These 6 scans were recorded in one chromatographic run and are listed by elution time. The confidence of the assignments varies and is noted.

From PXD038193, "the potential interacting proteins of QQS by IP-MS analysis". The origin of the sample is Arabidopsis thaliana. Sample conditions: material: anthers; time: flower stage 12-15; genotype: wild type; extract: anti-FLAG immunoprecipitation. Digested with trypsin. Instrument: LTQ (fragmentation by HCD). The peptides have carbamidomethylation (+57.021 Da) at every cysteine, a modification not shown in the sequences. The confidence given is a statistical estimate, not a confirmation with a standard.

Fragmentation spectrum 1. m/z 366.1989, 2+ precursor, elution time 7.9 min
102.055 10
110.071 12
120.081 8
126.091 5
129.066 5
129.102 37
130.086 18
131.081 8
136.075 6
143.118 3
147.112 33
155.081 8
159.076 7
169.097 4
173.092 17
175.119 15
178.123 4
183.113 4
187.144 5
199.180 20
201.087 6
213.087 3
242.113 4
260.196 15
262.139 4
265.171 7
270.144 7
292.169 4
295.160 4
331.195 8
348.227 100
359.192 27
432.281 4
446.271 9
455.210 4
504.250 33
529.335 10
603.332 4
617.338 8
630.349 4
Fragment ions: 129.102 [y1-H2O], 130.086 [y1-NH3], 131.081 [a2], 147.112 [y1], 159.076 [b2], 242.113 [b3-H2O], 262.139 [y2], 359.192 [y3], 630.349 [y6]
Shortlist: {"TGTIPDK": 0.99}

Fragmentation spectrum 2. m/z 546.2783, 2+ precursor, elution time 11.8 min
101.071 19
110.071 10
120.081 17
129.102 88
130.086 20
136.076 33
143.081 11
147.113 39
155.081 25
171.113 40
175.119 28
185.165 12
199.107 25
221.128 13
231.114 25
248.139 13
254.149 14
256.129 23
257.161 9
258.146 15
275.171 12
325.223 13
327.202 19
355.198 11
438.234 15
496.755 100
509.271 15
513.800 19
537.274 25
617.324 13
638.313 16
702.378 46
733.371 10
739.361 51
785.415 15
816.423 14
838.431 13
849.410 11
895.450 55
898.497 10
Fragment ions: 101.071 [a1], 120.081 [Imm-F], 129.102 [y1-H2O], 130.086 [y1-NH3], 147.113 [y1], 248.139 [a2], 537.274 [parent-H2O(2+)], 617.324 [y5], 816.423 [y7]
Shortlist: {"QFAQENNLK": 0.90}

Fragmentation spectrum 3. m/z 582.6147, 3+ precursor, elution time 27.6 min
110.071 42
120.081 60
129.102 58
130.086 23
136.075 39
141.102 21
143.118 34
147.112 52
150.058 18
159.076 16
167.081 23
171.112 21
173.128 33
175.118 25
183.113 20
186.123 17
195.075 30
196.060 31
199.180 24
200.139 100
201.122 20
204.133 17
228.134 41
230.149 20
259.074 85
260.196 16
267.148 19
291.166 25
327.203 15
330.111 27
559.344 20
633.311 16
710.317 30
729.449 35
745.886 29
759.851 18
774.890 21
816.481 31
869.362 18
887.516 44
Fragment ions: 110.071 [Imm-H], 129.102 [y1-H2O], 130.086 [y1-NH3], 147.112 [y1], 186.123 [y2-H2O], 200.139 [a2], 204.133 [y2], 228.134 [b2], 291.166 [y3], 327.203 [b3], 710.317 [y13(2+)], 759.851 [y14(2+)]
Shortlist: {"NLVGASCTSHELWSGK": 0.90}
Further peaks fit a co-eluting peptide: EM[+15.9949]ASGLAEVIK, 2+, precursor 582.30. Ions: 260.196 [y2], 559.344 [y5], 729.449 [y7], 816.481 [y8], 887.516 [y9]

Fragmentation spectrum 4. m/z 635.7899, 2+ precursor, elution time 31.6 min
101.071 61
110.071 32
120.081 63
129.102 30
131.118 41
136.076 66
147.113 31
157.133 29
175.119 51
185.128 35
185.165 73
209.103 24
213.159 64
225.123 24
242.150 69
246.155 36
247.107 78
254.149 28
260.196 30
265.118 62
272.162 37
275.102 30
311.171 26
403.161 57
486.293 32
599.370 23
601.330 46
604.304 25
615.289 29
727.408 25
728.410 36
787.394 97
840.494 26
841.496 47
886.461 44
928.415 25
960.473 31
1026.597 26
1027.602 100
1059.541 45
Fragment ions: 101.071 [a1], 120.081 [Imm-F], 175.119 [y1], 246.155 [y2], 928.415 [y8]
Shortlist: {"QDVGFFDTDAR": 0.90}
Further peaks fit a co-eluting peptide: LASLVGEPLSER, 2+, precursor 635.85. Ions: 185.128 [b2], 272.162 [b3], 601.330 [y5], 787.394 [y7], 886.461 [y8]

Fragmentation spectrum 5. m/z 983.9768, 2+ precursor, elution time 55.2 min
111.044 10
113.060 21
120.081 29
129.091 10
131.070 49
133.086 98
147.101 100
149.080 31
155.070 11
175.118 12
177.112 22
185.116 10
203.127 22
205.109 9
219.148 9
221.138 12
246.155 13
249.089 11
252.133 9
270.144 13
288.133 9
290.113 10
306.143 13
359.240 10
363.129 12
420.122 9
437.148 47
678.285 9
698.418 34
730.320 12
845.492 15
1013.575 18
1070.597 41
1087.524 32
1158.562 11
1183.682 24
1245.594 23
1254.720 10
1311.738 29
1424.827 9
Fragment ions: 120.081 [Imm-F], 219.148 [a2], 730.320 [y5], 1087.524 [y8], 1158.562 [y9], 1245.594 [y10]
Shortlist: {"VFTM[+15.9949]NLSAPFICEFFK": 0.90}

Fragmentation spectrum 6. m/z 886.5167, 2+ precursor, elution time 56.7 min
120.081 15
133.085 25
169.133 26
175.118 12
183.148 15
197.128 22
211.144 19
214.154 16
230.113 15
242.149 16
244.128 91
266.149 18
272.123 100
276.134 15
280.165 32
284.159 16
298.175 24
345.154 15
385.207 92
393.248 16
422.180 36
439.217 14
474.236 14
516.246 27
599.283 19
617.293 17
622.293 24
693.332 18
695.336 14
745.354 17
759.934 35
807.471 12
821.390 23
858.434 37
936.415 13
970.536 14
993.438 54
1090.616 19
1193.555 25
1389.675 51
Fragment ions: 214.154 [a2], 242.149 [b2], 439.217 [b4-NH3], 1090.616 [y10]
Shortlist: {"QLVDLIGITSIMEVLK": 0.60}